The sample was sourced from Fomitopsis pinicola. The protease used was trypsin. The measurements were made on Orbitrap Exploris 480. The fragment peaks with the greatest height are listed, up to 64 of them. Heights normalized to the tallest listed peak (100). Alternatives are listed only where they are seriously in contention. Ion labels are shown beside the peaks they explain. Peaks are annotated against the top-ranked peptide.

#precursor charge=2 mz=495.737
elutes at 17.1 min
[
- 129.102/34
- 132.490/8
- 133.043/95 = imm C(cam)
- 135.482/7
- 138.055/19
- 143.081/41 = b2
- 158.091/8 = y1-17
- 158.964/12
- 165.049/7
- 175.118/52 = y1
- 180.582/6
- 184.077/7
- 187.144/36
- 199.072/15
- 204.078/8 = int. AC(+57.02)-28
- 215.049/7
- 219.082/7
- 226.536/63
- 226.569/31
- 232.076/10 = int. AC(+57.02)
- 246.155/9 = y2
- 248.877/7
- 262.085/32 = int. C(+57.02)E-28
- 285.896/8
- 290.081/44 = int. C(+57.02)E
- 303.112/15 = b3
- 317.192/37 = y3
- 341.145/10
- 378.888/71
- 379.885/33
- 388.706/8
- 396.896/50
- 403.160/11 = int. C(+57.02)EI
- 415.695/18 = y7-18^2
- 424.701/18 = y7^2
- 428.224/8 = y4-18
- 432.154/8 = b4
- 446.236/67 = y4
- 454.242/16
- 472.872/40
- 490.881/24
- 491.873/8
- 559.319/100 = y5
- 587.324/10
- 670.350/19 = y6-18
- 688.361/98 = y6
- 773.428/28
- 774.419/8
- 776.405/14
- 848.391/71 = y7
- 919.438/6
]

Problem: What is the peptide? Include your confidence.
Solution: AAC(+57.02)EIEAAR (prob. 99%)

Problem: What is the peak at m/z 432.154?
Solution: That peak, m/z 432.154, is b4: the first 4 residues (AACE), charge 1+.

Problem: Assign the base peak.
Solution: The ion at m/z 559.319 is y5, corresponding to the last 5 residues (IEAAR), charge 1+.

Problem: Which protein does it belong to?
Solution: Short/branched chain specific acyl-CoA dehydrogenase, mitochondrial (DAEQUDRAFT_767524, A0A165NI77, Daedalea quercina), residues 330 to 338; it is shared, with other genes numbering 1.